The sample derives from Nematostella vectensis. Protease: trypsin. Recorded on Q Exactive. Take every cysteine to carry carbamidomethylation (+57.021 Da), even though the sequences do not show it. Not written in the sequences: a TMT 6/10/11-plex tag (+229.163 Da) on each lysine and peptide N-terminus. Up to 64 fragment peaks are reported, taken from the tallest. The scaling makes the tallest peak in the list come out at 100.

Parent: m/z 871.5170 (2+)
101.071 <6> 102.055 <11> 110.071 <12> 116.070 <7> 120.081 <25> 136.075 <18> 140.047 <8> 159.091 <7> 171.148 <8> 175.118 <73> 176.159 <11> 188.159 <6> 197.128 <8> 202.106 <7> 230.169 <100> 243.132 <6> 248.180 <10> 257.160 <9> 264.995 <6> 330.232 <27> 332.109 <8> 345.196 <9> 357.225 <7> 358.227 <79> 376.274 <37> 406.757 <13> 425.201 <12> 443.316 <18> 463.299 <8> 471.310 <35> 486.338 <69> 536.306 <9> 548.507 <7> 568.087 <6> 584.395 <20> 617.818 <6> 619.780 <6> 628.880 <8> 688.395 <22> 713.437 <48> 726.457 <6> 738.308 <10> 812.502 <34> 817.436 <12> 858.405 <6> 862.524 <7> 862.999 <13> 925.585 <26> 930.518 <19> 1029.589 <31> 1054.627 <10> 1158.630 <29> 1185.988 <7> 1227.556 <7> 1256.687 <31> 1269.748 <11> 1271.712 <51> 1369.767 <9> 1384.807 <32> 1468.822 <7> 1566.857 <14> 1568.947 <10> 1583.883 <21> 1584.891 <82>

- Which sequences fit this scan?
  QIIEVLESDIVVR (confident)

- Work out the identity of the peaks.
  175.12 = y(1), 486.34 = y(4), 688.40 = y(6), 817.44 = y(7), 930.52 = y(8), 1029.59 = y(9), 1158.63 = y(10), 1271.71 = y(11), 1384.81 = y(12), 358.23 = b(1), 471.31 = b(2), 584.40 = b(3), 713.44 = b(4), 812.50 = b(5), 925.59 = b(6), 1054.63 = b(7), 1256.69 = b(9), 1369.77 = b(10), 257.16 = y(2)-NH3, 330.23 = a(1), 443.32 = a(2), 863.00 = parent-NH3²⁺, 243.13 = int(IE), 332.11 = int(ESD), 101.07 = imm. Q, 102.06 = imm. E, 230.17 = whole tag